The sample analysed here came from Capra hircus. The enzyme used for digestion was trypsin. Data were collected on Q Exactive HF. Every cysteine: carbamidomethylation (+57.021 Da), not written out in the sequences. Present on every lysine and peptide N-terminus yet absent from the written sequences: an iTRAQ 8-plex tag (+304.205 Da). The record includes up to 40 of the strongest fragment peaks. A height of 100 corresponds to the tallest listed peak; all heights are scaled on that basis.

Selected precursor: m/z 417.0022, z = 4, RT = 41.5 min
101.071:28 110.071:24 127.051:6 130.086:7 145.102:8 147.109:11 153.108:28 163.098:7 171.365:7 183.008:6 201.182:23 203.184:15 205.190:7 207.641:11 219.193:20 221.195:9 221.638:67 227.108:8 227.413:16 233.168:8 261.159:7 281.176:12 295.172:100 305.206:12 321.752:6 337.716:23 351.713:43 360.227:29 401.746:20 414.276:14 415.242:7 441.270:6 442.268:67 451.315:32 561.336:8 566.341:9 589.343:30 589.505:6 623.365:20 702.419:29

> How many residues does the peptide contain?
The peptide is 9 residues long.

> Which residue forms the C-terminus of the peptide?
Lysine [K].

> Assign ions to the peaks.
451.315 -> y1 +K | 566.341 -> y2 +D | 623.365 -> y3 +G | 442.268 -> b1 +H | 221.638 -> b1++ | 295.172 -> b2++ +F | 702.419 -> b3 +L | 351.713 -> b3++ | 414.276 -> a1 | 561.336 -> a2 | 261.159 -> internal FL | 101.071 -> Imm-Q | 110.071 -> Imm-H

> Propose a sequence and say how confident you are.
HFLQVLGDK (99%)

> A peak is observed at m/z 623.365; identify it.
Peak at m/z 623.365, assigned y3: the last 3 residues (GDK), charge 1+.

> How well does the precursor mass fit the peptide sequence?
The mass error is -4.4 ppm, as the calculated m/z is 417.0041.